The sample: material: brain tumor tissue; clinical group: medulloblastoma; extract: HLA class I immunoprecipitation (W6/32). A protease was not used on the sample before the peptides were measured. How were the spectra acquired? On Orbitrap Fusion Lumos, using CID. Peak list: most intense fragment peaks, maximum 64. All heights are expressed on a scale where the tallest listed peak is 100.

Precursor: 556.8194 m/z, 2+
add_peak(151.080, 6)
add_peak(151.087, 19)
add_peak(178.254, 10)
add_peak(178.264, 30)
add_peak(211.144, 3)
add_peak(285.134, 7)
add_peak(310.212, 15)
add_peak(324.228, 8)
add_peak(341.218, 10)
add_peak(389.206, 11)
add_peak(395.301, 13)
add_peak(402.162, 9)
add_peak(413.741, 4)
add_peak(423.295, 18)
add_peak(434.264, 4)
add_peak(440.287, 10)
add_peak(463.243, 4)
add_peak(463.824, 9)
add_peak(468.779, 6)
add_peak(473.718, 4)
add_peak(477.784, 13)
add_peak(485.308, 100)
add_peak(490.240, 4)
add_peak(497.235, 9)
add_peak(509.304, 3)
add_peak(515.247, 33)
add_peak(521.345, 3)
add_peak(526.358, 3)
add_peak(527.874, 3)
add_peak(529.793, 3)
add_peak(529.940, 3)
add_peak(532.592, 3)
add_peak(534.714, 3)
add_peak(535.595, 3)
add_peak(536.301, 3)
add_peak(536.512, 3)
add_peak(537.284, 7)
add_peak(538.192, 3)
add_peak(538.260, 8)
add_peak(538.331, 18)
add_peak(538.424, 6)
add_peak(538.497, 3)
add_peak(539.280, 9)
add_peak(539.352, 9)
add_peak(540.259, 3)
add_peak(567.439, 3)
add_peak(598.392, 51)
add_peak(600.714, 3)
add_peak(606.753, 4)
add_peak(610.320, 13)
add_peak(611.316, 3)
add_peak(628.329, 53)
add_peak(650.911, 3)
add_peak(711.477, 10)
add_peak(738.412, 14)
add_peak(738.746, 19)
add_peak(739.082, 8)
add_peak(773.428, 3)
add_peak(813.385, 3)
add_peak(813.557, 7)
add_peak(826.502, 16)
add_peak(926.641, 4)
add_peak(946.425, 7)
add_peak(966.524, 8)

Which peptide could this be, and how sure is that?
ASQDIIPQLK
Confidence: 0.99

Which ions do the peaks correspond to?
int(IP) = 211.14 | int(IIP) = 324.23 | b4 = 402.16 | y8-H2O++ = 468.78 | y8++ = 477.78 | y4 = 485.31 | b5-H2O = 497.24 | b5 = 515.25 | y5 = 598.39 | b6-H2O = 610.32 | b6 = 628.33 | y6 = 711.48 | y7 = 826.50 | b9 = 966.52

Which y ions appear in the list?
y4, y5, y6, y7 and y8.

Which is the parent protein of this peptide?
Catechol O-methyltransferase (COMT, P21964), residues 168 to 177.

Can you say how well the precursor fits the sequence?
The deviation from the calculated m/z of 556.8191 is +0.5 ppm.